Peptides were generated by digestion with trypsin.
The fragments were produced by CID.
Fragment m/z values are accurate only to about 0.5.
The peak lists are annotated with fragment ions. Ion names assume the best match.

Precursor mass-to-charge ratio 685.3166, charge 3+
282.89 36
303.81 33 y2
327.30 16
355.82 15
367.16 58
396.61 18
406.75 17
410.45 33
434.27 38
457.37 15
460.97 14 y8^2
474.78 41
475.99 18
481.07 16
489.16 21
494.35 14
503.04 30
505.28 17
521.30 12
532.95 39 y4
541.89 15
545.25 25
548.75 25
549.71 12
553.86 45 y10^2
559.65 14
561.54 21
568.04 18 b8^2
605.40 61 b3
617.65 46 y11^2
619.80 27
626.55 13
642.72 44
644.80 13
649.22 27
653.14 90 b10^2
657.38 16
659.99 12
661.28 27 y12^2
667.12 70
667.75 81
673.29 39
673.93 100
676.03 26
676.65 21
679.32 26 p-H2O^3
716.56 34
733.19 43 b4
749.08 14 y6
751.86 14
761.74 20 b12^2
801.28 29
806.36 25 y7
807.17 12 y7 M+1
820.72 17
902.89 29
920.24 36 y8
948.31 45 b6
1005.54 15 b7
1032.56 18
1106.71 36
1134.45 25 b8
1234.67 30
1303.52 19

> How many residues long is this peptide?
16 residues in total.

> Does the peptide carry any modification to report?
The answer is yes: an iTRAQ 8-plex tag on the N-terminus.

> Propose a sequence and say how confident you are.
[iTRAQ8plex]-TAQQSQGENGSEDNER
Posterior probability: 99%